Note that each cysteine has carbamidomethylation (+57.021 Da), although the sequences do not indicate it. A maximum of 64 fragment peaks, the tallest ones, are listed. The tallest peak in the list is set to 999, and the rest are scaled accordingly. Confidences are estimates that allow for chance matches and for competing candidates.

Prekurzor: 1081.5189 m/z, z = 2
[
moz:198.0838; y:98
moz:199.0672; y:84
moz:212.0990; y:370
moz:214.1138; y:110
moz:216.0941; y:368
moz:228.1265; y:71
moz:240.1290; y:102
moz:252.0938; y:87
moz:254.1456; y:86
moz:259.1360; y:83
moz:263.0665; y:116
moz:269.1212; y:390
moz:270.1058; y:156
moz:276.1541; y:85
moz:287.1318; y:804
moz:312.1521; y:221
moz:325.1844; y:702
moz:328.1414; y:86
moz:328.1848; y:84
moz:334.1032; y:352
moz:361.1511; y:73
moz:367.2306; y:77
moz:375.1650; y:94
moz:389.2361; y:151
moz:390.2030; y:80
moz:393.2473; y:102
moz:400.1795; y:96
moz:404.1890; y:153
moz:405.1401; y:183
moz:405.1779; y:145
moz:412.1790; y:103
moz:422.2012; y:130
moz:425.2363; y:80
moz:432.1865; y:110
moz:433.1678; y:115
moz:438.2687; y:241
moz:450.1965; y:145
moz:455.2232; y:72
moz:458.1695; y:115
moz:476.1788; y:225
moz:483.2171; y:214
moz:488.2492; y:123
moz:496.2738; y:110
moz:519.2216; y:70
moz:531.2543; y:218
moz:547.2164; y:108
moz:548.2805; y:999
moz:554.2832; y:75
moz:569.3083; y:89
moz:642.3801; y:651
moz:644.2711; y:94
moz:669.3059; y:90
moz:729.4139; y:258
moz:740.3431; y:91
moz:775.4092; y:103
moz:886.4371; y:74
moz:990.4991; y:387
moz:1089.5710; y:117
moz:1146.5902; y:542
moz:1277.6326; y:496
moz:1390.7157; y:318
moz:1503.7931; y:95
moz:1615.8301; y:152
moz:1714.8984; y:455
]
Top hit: AAAM(ox)DAPVDLEDAFSPGVLEK
Chance of being right: 90%
Chemical formula: C94H148N22O34S
Precursor mass error: -0.8 ppm
Share of listed intensity explained: 18%
Source protein: Major capsid protein (gp32, A9J7B7)
Protein positions: 137-157
Species: Pseudomonas phage
Measured neutral mass: 2161.023 Da
Residues the ladder does not order: A1-M4, V8-F14, P16-V18, E20-K21
Peak annotations:
[
moz:198.0838; y:98; assignment:none
moz:199.0672; y:84; assignment:none
moz:212.0990; y:370; assignment:none
moz:214.1138; y:110; assignment:none
moz:216.0941; y:368; assignment:none
moz:228.1265; y:71; assignment:none
moz:240.1290; y:102; assignment:none
moz:252.0938; y:87; assignment:none
moz:254.1456; y:86; assignment:none
moz:259.1360; y:83; assignment:none
moz:263.0665; y:116; assignment:none
moz:269.1212; y:390; assignment:none
moz:270.1058; y:156; assignment:none
moz:276.1541; y:85; assignment:y2
moz:287.1318; y:804; assignment:none
moz:312.1521; y:221; assignment:none
moz:325.1844; y:702; assignment:none
moz:328.1414; y:86; assignment:none
moz:328.1848; y:84; assignment:none
moz:334.1032; y:352; assignment:none
moz:361.1511; y:73; assignment:b4
moz:367.2306; y:77; assignment:none
moz:375.1650; y:94; assignment:none
moz:389.2361; y:151; assignment:y3
moz:390.2030; y:80; assignment:none
moz:393.2473; y:102; assignment:none
moz:400.1795; y:96; assignment:none
moz:404.1890; y:153; assignment:none
moz:405.1401; y:183; assignment:none
moz:405.1779; y:145; assignment:none
moz:412.1790; y:103; assignment:b5-CH4SO
moz:422.2012; y:130; assignment:none
moz:425.2363; y:80; assignment:none
moz:432.1865; y:110; assignment:none
moz:433.1678; y:115; assignment:none
moz:438.2687; y:241; assignment:none
moz:450.1965; y:145; assignment:none
moz:455.2232; y:72; assignment:none
moz:458.1695; y:115; assignment:b5-H2O
moz:476.1788; y:225; assignment:b5
moz:483.2171; y:214; assignment:b6-CH4SO
moz:488.2492; y:123; assignment:none
moz:496.2738; y:110; assignment:none
moz:519.2216; y:70; assignment:a6
moz:531.2543; y:218; assignment:none
moz:547.2164; y:108; assignment:b6
moz:548.2805; y:999; assignment:none
moz:554.2832; y:75; assignment:none
moz:569.3083; y:89; assignment:none
moz:642.3801; y:651; assignment:y6
moz:644.2711; y:94; assignment:b7
moz:669.3059; y:90; assignment:none
moz:729.4139; y:258; assignment:y7
moz:740.3431; y:91; assignment:none
moz:775.4092; y:103; assignment:none
moz:886.4371; y:74; assignment:none
moz:990.4991; y:387; assignment:none
moz:1089.5710; y:117; assignment:none
moz:1146.5902; y:542; assignment:none
moz:1277.6326; y:496; assignment:none
moz:1390.7157; y:318; assignment:none
moz:1503.7931; y:95; assignment:none
moz:1615.8301; y:152; assignment:y15
moz:1714.8984; y:455; assignment:none
]

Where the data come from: Taxonomy: Pseudomonas phage LUZ19. enzyme=trypsin. Instrument of acquisition: impact II.